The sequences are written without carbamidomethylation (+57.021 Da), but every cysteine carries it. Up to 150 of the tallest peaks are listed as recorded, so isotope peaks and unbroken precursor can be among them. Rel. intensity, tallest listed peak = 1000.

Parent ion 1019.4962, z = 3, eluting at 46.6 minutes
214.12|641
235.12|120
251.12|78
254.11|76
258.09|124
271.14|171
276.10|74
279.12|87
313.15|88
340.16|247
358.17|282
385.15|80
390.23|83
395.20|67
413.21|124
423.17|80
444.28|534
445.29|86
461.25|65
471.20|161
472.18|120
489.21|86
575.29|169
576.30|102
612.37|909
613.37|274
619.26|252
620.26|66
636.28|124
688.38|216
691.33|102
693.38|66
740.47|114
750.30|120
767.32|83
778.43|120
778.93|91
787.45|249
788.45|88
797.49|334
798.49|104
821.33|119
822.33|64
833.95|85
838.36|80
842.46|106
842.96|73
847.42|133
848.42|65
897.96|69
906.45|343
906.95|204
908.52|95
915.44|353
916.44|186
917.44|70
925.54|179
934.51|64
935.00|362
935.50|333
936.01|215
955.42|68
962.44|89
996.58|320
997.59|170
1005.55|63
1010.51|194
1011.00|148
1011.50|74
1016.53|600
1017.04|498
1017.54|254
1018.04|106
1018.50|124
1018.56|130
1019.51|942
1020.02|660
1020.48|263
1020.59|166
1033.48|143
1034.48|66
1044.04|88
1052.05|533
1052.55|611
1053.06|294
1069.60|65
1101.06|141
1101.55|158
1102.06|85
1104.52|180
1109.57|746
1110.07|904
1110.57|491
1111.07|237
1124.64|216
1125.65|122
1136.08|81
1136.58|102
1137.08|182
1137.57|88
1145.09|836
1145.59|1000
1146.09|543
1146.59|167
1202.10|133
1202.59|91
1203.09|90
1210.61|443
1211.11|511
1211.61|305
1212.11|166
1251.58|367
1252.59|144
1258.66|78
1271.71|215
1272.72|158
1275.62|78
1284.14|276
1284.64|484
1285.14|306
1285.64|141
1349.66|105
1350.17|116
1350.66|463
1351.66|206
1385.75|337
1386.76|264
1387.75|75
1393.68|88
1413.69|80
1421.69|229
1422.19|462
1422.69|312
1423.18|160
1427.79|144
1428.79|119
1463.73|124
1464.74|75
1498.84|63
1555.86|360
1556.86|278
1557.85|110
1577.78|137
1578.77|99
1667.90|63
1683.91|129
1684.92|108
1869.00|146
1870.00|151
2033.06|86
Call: NVGSMFMAN(+0.98)AYGQQGLNFQAQGKPAPTVK at M+1 - high, 90%
Formula: C134H207N37O41S2 | Theoretical neutral mass: 3054.4692 Da | From protein: Sll0588 protein (sll0588, Q55862) | Protein's organism: Synechocystis sp. | Measured neutral mass: 3055.467 Da (M+1 peak)
Fragment matches:
- b2, 214.12
- internal-MF-CO, 251.12
- b3-NH3, 254.11
- internal-GSM-H2O, 258.09
- b3, 271.14
- internal-GSM, 276.10
- internal-MF, 279.12
- b4-H2O, 340.16
- b4, 358.17
- internal-QGLN, 413.21
- internal-GSMF, 423.17
- y4, 444.28
- y4 M+1, 445.29
- b5-H2O, 471.20
- b5-NH3, 472.18
- b5, 489.21
- y6, 612.37
- y6 M+1, 613.37
- b6-NH3, 619.26
- b6-NH3 M+1, 620.26
- b6, 636.28
- y13++, 693.38
- y7, 740.47
- b7-NH3, 750.30
- b7, 767.32
- y15++, 778.43
- y15++ M+1, 778.93
- y8, 797.49
- y8 M+1, 798.49
- b8-NH3, 821.33
- b8-NH3 M+1, 822.33
- y16-NH3++, 833.95
- b8, 838.36
- y16++, 842.46
- y16++ M+1, 842.96
- y9-NH3, 908.52
- y9, 925.54
- y18++, 935.00
- y18++ M+1, 935.50
- y18++ M+2, 936.01
- y10, 996.58
- y10 M+1, 997.59
- y19++, 1016.53
- y19++ M+1, 1017.04
- y19++ M+2, 1017.54
- y19++ M+3, 1018.04
- y20++, 1052.05
- y20++ M+1, 1052.55
- y20++ M+2, 1053.06
- y21-NH3++, 1101.06
- y21-NH3++ M+1, 1101.55
- y21-NH3++ M+2, 1102.06
- y21++, 1109.57
- y21++ M+1, 1110.07
- y21++ M+2, 1110.57
- y21++ M+3, 1111.07
- y11, 1124.64
- y11 M+1, 1125.65
- y22-H2O++, 1136.08
- y22-H2O++ M+1, 1136.58
- y22-H2O++ M+2, 1137.08
- y22-H2O++ M+3, 1137.57
- y22++, 1145.09
- y22++ M+1, 1145.59
- y22++ M+2, 1146.09
- y22++ M+3, 1146.59
- y23-NH3++, 1202.10
- y23-NH3++ M+1, 1202.59
- y23-NH3++ M+2, 1203.09
- y23++, 1210.61
- y23++ M+1, 1211.11
- y23++ M+2, 1211.61
- y23++ M+3, 1212.11
- y12, 1271.71
- y12 M+1, 1272.72
- y24-NH3++, 1275.62
- y24++, 1284.14
- y24++ M+1, 1284.64
- y24++ M+2, 1285.14
- y24++ M+3, 1285.64
- y25++, 1349.66
- y25++ M+1, 1350.17
- y13, 1385.75
- y13 M+1, 1386.76
- y13 M+2, 1387.75
- y27++, 1421.69
- y27++ M+1, 1422.19
- y27++ M+2, 1422.69
- y27++ M+3, 1423.18
- y14, 1498.84
- y15, 1555.86
- y15 M+1, 1556.86
- y15 M+2, 1557.85
- y16, 1683.91
- y16 M+1, 1684.92
- y18, 1869.00
- y18 M+1, 1870.00

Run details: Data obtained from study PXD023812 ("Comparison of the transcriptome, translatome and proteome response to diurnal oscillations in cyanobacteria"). The sample was prepared from Synechocystis sp. PCC 6803 substr. GT-I. Experimental condition: strain: PCC 6803 substrain GT-I; material: cells; medium: BG-11; setting: turbidostat photobioreactor, artificial day-night light regime, 7% CO2. Digestion: trypsin. Spectra were recorded on Q Exactive HF using HCD fragmentation.